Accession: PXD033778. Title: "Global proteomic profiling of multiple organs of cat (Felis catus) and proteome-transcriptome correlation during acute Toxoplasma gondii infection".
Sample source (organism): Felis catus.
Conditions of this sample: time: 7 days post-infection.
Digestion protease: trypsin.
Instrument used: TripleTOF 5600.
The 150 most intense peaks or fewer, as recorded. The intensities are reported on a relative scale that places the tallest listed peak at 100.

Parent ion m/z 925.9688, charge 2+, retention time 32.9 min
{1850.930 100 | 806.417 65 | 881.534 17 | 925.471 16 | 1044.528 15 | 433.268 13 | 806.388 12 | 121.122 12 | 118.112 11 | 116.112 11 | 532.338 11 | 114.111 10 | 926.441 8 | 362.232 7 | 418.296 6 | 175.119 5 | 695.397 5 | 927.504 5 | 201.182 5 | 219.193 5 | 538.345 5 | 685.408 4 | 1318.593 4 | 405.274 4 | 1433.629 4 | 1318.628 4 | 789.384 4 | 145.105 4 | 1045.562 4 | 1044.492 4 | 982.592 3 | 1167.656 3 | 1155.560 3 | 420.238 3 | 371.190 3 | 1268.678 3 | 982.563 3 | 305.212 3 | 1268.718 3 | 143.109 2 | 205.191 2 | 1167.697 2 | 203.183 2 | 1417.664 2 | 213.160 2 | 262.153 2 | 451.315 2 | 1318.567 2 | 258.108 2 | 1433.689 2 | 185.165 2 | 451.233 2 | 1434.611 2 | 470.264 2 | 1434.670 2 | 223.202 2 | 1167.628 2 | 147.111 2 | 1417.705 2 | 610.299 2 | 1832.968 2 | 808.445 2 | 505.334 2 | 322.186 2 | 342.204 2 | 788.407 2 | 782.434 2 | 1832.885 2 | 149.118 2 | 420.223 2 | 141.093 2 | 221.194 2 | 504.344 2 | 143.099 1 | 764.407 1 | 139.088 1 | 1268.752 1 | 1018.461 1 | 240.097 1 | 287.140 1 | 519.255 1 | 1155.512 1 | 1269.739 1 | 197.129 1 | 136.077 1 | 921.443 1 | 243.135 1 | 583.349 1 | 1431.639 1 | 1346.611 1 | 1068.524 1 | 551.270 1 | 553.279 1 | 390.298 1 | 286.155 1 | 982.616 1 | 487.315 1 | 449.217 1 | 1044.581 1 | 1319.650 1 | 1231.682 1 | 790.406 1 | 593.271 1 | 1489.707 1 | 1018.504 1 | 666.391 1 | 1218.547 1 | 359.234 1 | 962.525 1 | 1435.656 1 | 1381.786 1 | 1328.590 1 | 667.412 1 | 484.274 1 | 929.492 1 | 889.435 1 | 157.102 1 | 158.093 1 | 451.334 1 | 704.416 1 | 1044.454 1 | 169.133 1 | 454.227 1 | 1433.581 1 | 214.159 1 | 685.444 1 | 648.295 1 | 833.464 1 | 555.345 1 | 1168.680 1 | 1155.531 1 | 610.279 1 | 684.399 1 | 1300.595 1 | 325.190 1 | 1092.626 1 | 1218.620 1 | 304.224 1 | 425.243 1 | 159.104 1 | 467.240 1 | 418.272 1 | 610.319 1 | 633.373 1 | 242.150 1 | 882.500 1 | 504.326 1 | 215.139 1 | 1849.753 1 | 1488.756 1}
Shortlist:
1. [iTRAQ8plex]-GAVYSFDPVGSYQR with an M+1 precursor - highly likely, 90%
PTMs: an iTRAQ 8-plex tag on the N-terminus; Elemental formula: C77[13C]7H124N21[15N]O25; Monoisotopic mass: 1848.9313 Da; Matched intensity: 40%; Bond coverage: 10 of 13; Order taken from the database: P8-V9, S11-Q13
Matched peaks: 175.119 y(1), 553.279 y(4), 610.299 y(5), 806.417 y(7), 921.443 y(8), 1068.524 y(9), 1155.560 y(10), 1318.593 y(11), 1417.664 y(12), 362.232 b(1), 433.268 b(2), 532.338 b(3), 695.397 b(4), 782.434 b(5), 929.492 b(6), 1044.528 b(7), 158.093 y(1)-NH3, 286.155 y(2)-NH3, 449.217 y(3)-NH3, 593.271 y(5)-NH3, 788.407 y(7)-H2O, 789.384 y(7)-NH3, 1300.595 y(11)-H2O, 405.274 a(2), 504.344 a(3), 925.471 precursor^2+, 136.077 Imm-Y, 305.212 intact tag, 114.111 tag reporter, 116.112 tag reporter, 118.112 tag reporter, 121.122 tag reporter